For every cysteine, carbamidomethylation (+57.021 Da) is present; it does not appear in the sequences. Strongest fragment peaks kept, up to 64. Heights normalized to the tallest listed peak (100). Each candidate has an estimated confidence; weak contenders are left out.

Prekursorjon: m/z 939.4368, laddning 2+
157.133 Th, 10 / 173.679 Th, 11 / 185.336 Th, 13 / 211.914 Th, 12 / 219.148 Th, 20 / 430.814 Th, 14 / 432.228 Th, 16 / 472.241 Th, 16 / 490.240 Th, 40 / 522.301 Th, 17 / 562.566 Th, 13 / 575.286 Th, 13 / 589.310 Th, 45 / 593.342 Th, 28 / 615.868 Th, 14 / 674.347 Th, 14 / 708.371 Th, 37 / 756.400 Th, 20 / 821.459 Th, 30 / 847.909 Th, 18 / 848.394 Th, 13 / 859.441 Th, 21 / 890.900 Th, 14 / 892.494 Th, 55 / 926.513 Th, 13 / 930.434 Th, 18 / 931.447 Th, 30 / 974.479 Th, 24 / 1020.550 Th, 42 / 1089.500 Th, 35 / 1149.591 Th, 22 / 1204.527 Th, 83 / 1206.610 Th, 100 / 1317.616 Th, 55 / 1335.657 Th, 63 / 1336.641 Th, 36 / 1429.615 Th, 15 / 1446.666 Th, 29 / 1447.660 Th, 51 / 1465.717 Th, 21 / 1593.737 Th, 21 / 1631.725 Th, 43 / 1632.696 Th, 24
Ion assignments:
219.148  a2
432.228  b4
490.240  y3
589.310  y4
674.347  b6
859.441  y7
930.434  precursor-H2O^2+
974.479  y8
1089.500  y9
1204.527  y10
1317.616  y11
1429.615  y12-NH3
1446.666  y12
1631.725  y14
Proposed peptides:
1) VFGQELDDDGNVVREW: 99%
Mods: none
Molecular formula: C82H120N22O29
Precursor error: -0.1 ppm
Matched intensity: 37%
Cleavages seen: 9 of 15
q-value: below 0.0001
Organism: Ferrimicrobium acidiphilum

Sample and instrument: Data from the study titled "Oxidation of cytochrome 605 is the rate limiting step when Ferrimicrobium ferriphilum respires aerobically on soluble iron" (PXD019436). Species of origin: Ferrimicrobium acidiphilum DSM 19497. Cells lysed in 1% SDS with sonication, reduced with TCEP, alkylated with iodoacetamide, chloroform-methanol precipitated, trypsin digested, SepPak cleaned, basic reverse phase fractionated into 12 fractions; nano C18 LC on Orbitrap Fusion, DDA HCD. Sample details: strain: DSM 19497; material: cells. Peptides were produced with trypsin as the protease. Instrument: Orbitrap Fusion; fragmentation: HCD.